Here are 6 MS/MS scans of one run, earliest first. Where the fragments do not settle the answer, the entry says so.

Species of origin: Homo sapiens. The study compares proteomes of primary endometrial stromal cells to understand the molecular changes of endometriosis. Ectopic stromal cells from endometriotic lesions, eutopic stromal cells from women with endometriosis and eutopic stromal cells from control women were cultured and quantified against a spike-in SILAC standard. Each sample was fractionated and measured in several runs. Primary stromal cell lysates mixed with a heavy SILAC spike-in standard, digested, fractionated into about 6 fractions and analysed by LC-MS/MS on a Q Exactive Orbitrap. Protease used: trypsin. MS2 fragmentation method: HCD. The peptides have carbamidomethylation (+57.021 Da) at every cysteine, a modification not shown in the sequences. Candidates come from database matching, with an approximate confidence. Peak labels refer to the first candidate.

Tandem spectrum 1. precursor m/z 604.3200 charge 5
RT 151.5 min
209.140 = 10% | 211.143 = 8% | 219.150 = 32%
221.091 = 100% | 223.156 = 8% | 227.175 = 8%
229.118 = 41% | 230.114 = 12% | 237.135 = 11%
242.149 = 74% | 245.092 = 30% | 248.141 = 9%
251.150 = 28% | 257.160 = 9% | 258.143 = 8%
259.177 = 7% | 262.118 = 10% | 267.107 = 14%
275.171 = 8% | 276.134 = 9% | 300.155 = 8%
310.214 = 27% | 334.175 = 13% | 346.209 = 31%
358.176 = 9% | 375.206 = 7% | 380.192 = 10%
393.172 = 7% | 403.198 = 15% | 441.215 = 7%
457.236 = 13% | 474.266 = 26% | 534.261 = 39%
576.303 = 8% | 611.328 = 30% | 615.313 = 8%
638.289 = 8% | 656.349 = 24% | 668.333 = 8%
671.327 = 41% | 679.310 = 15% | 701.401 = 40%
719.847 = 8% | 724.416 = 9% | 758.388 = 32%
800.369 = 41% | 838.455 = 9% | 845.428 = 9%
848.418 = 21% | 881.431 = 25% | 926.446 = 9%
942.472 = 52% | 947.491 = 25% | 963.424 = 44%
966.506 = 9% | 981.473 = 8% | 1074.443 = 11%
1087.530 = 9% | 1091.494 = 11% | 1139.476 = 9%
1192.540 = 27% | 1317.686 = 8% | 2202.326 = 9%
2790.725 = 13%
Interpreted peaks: 275.171 y2 +QK, 346.209 y3 +A, 474.266 y4 +Q, 611.328 y5 +H, 758.388 y6 +F, 845.428 y7 +S, 942.472 y8 +P, 1087.530 y19 2+, 221.091 b2 +GY, 334.175 b3 +I, 257.160 y2-H2O, 258.143 y2-NH3, 457.236 y4-NH3, 403.198 b4-H2O, 310.214 internal-IPV, 380.192 internal-IHE
Proposed sequence: GYISIPVIHEQNVTRPAAQPSFHQAQK isolated at M+1
P(correct): 75%
Competing matches: GYISIPVIHEQN[Deamidated]VTRPAAQPSFHQAQK (5%)

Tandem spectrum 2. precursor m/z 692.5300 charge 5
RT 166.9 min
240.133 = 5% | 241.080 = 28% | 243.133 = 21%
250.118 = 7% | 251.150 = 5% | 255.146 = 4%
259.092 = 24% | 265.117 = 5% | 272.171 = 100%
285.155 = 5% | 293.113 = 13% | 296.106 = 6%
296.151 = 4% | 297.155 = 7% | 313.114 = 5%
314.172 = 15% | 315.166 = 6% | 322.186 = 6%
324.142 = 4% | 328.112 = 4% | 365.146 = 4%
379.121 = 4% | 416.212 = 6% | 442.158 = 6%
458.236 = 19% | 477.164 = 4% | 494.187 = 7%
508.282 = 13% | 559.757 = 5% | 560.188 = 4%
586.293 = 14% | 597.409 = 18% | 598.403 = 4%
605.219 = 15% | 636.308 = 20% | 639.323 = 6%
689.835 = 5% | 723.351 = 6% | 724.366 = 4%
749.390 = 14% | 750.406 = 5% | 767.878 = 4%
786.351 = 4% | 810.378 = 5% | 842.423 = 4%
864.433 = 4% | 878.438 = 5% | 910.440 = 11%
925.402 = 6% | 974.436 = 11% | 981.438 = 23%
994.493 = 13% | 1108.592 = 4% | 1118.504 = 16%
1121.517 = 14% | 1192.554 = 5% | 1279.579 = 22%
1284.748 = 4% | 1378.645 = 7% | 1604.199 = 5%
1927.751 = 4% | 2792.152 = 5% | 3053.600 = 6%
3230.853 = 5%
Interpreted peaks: 272.171 y2 +PR, 458.236 y4 +GE, 586.293 y5 +Q, 723.351 y6 +H, 810.378 y7 +S, 981.438 y9 +GN, 1118.504 y10 +H, 559.757 y10 2+, 416.212 y11 3+ +K, 314.172 b3 +ALE, 255.146 y2-NH3, 297.155 internal-EGK-H2O, 315.166 internal-EGK
Proposed sequence: ALEESN[Deamidated]YELEGKIKEWYEKHGNSHQGEPR
P(correct): 85%
Competing matches: ALEESNYELEGKIKEWYEKHGNSHQGEPR isolated at M+1 (5%)
Organism: Homo sapiens

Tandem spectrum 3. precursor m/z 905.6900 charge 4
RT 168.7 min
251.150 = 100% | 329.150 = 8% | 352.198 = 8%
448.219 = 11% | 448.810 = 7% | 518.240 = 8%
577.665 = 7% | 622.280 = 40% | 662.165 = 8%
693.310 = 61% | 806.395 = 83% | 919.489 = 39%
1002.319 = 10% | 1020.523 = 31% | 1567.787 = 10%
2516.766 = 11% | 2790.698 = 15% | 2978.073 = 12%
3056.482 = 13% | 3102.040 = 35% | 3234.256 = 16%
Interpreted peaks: 448.219 y4, 622.280 y6 +SS, 693.310 y7 +A, 806.395 y8 +L, 919.489 y9 +I, 1020.523 y10 +T, 251.150 b2 +LH, 352.198 b3 +T
Proposed sequence: LHTFESHKDEIFQVHWSPHNETILASSGTDR isolated at M+1
P(correct): 90%
Organism: Homo sapiens

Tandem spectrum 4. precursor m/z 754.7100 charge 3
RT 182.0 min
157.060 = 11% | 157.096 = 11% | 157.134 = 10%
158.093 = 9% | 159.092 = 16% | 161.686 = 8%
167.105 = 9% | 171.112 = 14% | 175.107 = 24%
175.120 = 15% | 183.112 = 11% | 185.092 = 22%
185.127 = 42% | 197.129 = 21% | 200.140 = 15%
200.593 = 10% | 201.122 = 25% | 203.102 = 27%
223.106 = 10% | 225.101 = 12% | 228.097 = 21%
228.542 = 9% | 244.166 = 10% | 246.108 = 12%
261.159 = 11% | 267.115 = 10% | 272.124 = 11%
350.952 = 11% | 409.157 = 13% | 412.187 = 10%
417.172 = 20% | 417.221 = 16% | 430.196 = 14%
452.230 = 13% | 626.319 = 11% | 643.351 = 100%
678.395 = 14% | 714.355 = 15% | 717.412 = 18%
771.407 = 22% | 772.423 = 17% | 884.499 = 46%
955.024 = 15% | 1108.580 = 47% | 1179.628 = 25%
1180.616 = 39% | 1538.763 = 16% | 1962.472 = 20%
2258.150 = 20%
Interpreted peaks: 175.120 y1 +R, 643.351 y6, 771.407 y7 +Q, 884.499 y8 +I, 1108.580 y10 +SH, 1179.628 y11 +A, 1538.763 y14 +MN[Deamidated]L, 203.102 b2 +TT, 158.093 y1-NH3, 626.319 y6-NH3, 185.092 b2-H2O, 272.124 b3-H2O, 430.196 b5-H2O, 175.107 a2, 157.134 internal-AI-CO, 183.112 internal-TV-H2O, 185.127 internal-AI, 201.122 internal-TV, 228.097 internal-SSA-H2O, 246.108 internal-SSA
Proposed sequence: TTSSAIYMN[Deamidated]LASHIQPGTVNR
P(correct): 90%
Organism: Homo sapiens

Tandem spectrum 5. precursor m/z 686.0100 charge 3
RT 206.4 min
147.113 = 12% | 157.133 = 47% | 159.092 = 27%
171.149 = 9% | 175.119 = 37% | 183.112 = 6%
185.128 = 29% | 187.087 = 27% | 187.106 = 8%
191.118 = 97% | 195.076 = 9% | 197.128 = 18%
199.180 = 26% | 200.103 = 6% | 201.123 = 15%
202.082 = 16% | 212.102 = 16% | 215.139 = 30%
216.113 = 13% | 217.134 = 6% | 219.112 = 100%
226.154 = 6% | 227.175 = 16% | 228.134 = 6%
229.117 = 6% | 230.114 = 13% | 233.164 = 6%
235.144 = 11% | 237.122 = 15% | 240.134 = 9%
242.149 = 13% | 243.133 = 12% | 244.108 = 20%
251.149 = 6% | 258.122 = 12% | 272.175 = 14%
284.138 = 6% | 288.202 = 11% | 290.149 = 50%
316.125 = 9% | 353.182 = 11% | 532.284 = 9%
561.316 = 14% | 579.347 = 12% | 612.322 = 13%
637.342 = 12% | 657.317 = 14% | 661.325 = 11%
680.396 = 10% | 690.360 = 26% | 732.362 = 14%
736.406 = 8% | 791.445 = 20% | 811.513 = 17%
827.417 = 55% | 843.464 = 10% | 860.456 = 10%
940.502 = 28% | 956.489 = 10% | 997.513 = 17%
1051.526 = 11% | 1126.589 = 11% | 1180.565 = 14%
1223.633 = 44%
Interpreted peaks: 175.119 y1 +R, 288.202 y2 +I, 561.316 y4 +CL, 690.360 y5 +E, 827.417 y6 +H, 940.502 y7 +L, 1126.589 y8 +W, 1223.633 y9 +P, 612.322 y9 2+, 219.112 b2 +AF, 290.149 b3 +A, 191.118 a2, 157.133 internal-AI-CO, 185.128 internal-AI, 199.180 internal-LI-CO, 202.082 internal-NS, 212.102 internal-NP, 227.175 internal-LI, 228.134 internal-IN, 251.149 internal-LH, 284.138 internal-PW, 316.125 internal-NSN, 159.092 immonium W
Proposed sequence: AFAINSNNPWLHECLIR isolated at M+1
P(correct): 25%
Competing matches: AFAINSNN[Deamidated]PWLHECLIR (20%); AFAIN[Deamidated]SNNPWLHECLIR (20%); AFAINSN[Deamidated]NPWLHECLIR (15%)
Organism: Homo sapiens

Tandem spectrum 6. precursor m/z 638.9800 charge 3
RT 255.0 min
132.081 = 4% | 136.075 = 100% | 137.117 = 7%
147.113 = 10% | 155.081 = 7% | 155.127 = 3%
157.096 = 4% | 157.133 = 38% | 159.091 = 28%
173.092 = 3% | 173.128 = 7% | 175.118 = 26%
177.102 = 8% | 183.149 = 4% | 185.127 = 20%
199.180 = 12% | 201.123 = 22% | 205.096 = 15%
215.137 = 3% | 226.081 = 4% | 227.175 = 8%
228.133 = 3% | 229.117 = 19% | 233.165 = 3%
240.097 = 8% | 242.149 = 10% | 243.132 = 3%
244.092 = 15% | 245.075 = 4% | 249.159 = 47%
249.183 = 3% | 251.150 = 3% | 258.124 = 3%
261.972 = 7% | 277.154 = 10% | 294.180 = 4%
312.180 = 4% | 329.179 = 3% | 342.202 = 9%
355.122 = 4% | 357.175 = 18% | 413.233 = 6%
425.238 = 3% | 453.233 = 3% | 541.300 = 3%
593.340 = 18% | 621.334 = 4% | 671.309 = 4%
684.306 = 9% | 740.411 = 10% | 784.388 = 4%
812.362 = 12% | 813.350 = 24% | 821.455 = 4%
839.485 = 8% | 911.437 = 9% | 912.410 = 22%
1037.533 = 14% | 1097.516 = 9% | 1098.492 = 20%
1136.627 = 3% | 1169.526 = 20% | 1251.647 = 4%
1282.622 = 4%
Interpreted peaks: 175.118 y1 +R, 312.180 y2 +H, 684.306 y5 +EN[Deamidated]Q, 813.350 y6 +E, 912.410 y7 +V, 1098.492 y8 +W, 1169.526 y9 +A, 1282.622 y10 +L, 277.154 b2 +YL, 249.159 a2, 157.133 internal-LA-CO, 185.127 internal-LA, 199.180 internal-LL-CO, 201.123 internal-DL-CO, 227.175 internal-LL, 229.117 internal-DL, 242.149 internal-LQ, 244.092 internal-QD, 245.075 internal-EN[Deamidated], 258.124 internal-AW, 342.202 internal-DLL, 357.175 internal-LQD, 136.075 immonium Y, 159.091 immonium W
Proposed sequence: YLQDLLAWVEEN[Deamidated]QHR
P(correct): 55%
Competing matches: YLQDLLAWVEENQ[Deamidated]HR (40%)
Organism: Homo sapiens